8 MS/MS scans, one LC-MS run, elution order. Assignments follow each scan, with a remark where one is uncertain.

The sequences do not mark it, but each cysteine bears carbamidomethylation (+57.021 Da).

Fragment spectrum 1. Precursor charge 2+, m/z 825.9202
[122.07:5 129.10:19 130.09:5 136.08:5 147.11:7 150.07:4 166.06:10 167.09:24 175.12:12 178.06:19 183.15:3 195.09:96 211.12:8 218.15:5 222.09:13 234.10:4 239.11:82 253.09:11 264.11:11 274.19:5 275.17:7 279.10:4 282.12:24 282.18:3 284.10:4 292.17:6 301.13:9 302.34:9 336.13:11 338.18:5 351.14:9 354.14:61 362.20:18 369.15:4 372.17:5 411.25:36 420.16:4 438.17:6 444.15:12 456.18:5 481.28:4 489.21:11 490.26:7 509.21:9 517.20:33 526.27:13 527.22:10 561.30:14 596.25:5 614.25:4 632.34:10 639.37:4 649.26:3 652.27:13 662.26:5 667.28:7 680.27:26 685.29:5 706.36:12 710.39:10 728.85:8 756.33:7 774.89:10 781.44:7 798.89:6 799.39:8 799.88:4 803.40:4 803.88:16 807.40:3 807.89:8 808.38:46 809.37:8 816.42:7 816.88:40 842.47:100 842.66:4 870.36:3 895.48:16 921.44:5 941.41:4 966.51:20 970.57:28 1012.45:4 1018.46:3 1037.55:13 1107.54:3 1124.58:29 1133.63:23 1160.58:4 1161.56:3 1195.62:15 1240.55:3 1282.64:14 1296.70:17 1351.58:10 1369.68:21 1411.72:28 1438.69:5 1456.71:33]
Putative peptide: no peptide assigned
Seems to contain ions of: GHSSSASAANAAIDHVR, charge 2, m/z 825.90; its peaks: y1+ 175.12, b2+ 195.09, y2+ 274.19, b3+ 282.12, b4+ 369.15, y3+ 411.25, b5+ 456.18, y4+ 526.27, b7+ 614.25, b8+ 685.29, y6+ 710.39, b9+ 756.33, y8+ 895.48, b11+ 941.41, y9+ 966.51, b12+ 1012.45, y10+ 1037.55, y11+ 1124.58, y12+ 1195.62, b14+ 1240.55, y13+ 1282.64, y14+ 1369.68, y15+ 1456.71

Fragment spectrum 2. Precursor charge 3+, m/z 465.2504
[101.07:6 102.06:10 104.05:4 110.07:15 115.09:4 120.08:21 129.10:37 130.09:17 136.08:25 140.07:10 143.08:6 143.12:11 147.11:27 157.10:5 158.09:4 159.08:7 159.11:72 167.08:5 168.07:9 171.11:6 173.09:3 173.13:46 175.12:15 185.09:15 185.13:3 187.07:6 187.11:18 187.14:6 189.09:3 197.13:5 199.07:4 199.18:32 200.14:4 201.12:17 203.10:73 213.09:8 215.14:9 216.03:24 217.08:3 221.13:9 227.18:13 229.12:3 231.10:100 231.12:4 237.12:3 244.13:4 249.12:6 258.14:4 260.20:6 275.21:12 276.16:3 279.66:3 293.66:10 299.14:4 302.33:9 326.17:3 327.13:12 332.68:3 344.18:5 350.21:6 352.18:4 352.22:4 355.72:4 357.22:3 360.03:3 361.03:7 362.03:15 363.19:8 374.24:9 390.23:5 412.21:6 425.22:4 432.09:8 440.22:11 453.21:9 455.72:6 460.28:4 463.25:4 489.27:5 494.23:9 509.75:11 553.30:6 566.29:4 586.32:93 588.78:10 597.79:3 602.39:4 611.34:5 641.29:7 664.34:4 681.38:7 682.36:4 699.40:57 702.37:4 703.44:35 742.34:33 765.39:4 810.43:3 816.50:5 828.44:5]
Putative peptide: no reliable match

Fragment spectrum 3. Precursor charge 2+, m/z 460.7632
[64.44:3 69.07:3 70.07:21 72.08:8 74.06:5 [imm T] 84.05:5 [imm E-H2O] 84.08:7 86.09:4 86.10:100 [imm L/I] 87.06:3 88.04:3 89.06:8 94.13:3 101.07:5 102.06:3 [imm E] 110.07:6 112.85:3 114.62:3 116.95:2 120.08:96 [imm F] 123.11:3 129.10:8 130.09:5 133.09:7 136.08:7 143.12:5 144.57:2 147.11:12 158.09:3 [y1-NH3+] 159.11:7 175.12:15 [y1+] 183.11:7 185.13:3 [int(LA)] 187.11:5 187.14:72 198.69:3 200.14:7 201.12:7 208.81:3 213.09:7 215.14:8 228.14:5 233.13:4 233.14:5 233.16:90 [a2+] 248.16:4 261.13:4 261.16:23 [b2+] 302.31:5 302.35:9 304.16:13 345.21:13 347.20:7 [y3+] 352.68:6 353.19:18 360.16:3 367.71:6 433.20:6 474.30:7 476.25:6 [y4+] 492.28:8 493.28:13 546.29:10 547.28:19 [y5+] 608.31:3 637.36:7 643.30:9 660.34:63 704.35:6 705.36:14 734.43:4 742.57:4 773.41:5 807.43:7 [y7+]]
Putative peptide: IFLAEATR, probability 85%
Cleavages seen: 6 of 7 | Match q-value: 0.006 | Source protein: 40S ribosomal protein S3 (QR46_4390, A0A132NNJ7) | Order not shown by the fragments: A6-T7

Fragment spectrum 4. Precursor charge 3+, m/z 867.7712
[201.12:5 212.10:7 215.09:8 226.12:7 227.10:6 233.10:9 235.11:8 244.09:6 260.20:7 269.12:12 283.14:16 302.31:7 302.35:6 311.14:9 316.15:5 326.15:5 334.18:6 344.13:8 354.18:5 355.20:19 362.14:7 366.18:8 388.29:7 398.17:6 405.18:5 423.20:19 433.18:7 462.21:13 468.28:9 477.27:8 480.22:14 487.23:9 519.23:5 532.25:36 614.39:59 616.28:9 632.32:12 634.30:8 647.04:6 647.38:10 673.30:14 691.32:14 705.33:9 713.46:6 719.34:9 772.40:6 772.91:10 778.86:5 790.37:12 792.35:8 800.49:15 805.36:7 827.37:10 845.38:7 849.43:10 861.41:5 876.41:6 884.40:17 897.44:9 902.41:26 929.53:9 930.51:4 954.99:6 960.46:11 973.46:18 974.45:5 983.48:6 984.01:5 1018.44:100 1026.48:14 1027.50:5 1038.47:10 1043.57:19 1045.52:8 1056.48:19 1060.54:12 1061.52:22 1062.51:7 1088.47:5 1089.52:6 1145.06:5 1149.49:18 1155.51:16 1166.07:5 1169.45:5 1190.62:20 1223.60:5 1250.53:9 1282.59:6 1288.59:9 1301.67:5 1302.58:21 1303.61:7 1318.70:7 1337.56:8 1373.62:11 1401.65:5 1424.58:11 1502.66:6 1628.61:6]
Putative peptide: unidentified

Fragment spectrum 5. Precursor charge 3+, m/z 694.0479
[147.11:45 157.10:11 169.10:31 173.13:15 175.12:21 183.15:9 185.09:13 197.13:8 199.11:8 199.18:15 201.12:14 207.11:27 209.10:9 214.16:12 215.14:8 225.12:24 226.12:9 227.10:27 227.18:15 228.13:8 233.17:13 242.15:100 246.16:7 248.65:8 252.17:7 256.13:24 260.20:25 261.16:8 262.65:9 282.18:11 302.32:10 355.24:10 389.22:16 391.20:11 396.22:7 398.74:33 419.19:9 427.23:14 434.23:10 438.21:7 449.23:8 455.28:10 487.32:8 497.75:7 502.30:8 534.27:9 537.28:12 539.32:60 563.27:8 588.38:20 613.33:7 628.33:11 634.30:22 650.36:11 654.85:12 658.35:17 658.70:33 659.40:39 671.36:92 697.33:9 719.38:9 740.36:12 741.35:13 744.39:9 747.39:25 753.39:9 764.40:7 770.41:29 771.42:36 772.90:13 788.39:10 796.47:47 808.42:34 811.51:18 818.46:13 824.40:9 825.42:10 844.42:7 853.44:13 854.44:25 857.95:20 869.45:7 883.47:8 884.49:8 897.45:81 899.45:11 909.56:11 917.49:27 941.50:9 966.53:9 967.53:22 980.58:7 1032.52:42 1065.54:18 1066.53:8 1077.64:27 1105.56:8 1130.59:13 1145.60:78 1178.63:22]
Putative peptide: unidentified
Seems to contain ions of: LQIDGLLAETADK, charge 2, m/z 693.88; its peaks: y1+ 147.11, b2+ 242.15, b3+ 355.24, y5+ 563.27, y6+ 634.30, y7+ 747.39, y9+ 917.49, y10+ 1032.52, y11+ 1145.60

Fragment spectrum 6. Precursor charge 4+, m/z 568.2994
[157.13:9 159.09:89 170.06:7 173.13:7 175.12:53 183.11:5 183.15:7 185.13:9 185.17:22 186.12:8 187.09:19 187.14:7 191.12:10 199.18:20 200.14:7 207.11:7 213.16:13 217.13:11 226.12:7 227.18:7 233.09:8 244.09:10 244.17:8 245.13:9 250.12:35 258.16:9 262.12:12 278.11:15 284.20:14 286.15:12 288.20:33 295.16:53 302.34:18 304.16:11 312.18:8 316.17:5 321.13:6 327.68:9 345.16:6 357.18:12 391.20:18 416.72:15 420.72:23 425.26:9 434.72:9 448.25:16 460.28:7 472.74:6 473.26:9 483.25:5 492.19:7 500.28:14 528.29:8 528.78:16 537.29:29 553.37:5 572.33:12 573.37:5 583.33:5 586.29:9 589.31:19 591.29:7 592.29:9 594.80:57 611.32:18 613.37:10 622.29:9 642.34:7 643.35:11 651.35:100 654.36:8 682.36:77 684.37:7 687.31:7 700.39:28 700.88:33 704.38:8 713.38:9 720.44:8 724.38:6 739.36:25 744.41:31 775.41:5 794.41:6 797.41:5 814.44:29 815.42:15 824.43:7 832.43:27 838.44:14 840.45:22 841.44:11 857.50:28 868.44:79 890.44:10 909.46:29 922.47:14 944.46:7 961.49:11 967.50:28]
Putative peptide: unassigned

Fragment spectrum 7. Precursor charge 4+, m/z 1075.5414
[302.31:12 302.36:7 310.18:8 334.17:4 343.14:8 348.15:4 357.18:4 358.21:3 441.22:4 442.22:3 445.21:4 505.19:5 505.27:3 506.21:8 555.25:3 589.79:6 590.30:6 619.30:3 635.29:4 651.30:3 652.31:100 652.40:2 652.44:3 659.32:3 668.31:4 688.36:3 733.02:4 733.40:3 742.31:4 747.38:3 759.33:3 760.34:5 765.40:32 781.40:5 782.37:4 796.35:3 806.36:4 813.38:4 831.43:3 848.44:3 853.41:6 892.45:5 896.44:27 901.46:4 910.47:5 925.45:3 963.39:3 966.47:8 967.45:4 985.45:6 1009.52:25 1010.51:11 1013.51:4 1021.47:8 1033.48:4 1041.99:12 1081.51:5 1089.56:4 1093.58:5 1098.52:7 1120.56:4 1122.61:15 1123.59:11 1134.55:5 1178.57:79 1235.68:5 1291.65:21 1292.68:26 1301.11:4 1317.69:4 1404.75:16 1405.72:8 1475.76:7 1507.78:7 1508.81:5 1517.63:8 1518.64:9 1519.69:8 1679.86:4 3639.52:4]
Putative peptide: no confident match

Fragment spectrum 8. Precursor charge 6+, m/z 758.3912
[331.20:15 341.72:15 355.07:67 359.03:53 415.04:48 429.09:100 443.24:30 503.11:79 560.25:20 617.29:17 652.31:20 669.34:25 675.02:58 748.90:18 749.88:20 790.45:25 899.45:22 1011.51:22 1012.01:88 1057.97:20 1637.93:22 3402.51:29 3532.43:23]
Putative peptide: no peptide assigned

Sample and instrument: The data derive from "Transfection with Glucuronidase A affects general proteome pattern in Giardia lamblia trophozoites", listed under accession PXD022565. Sample source (organism): Giardia duodenalis assemblage B. Experimental condition: strain: WBC6; material: trophozoites; genotype: wild type (untransfected); medium: modified TYI-S-33. Enzymatic digestion was performed using trypsin. Precursors were fragmented using HCD; instrument: Q Exactive HF.